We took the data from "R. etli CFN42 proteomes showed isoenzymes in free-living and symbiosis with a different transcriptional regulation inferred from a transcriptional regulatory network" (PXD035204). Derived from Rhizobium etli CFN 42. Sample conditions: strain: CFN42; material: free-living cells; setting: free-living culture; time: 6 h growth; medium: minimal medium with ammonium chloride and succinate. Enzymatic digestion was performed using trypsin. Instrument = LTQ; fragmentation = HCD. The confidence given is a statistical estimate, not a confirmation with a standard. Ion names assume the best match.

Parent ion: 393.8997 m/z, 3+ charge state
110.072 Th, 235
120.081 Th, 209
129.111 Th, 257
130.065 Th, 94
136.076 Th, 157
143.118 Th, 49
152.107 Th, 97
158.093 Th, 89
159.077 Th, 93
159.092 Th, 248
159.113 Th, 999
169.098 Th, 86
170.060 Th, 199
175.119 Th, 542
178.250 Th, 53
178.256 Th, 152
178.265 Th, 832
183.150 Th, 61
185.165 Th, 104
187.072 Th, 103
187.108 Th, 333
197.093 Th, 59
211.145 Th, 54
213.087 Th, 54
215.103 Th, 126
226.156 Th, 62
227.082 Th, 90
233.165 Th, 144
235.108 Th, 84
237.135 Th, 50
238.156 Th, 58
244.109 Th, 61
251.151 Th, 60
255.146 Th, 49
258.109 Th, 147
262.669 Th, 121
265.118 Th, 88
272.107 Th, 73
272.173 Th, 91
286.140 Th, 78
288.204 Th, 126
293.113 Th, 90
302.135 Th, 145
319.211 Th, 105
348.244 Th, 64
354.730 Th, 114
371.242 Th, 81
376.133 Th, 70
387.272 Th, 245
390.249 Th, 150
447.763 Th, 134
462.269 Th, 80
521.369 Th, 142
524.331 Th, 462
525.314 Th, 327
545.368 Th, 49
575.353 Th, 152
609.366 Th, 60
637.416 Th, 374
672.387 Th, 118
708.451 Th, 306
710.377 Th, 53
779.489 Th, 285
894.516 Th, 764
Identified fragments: y1 = 175.12, y2 = 288.20, y3 = 387.27, y4 = 524.33, y4 2+ = 262.67, y5 = 637.42, y5 2+ = 319.21, y6 = 708.45, y6 2+ = 354.73, y7 = 779.49, y7 2+ = 390.25, y8 = 894.52, y8 2+ = 447.76, b2 = 187.11, y1-NH3 = 158.09, b2-H2O = 169.10, a2 = 159.11, internal DA-CO = 159.08, internal DA = 187.07, internal VD = 215.10, internal HV = 237.14, internal LH = 251.15, internal DAA = 258.11, internal VDA = 286.14, internal SVD = 302.14, immonium H = 110.07
Peptide matches: {"VSVDAALHVLR": "99%"}
Mods: none | Molecular formula: C52H90N16O15 | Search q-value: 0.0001 | From protein: Flagellin (flaCch5, Q2K6F7) | Residues: 7-17 | Species: Rhizobium etli | Observed mass: 1178.677 Da